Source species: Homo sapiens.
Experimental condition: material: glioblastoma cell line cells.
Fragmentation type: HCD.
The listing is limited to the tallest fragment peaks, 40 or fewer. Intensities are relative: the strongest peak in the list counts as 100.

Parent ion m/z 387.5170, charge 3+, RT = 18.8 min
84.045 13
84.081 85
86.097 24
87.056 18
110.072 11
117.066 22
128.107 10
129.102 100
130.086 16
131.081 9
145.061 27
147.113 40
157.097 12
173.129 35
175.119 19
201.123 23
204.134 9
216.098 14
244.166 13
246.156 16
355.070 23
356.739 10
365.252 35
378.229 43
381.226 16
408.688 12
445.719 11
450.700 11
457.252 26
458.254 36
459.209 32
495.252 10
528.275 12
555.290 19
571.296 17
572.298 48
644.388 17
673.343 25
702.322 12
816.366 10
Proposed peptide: SGVTNM(+15.99)SSPHK (confident)
Molecular formula: C46H77N15O18S
Mass error: -0.0 ppm
Stretches of unproven order: S1-G2, P9-H10
Interpreted peaks:
84.045 13 n/a
84.081 85 immonium K-NH3
86.097 24 n/a
87.056 18 immonium N
110.072 11 immonium H
117.066 22 a2
128.107 10 n/a
129.102 100 y1-H2O
130.086 16 y1-NH3
131.081 9 n/a
145.061 27 b2
147.113 40 y1
157.097 12 n/a
173.129 35 n/a
175.119 19 n/a
201.123 23 n/a
204.134 9 n/a
216.098 14 n/a
244.166 13 n/a
246.156 16 n/a
355.070 23 n/a
356.739 10 n/a
365.252 35 n/a
378.229 43 n/a
381.226 16 y3
408.688 12 y7++
445.719 11 n/a
450.700 11 y8-NH3++
457.252 26 n/a
458.254 36 n/a
459.209 32 y8++
495.252 10 n/a
528.275 12 n/a
555.290 19 y5
571.296 17 n/a
572.298 48 n/a
644.388 17 n/a
673.343 25 n/a
702.322 12 y6
816.366 10 y7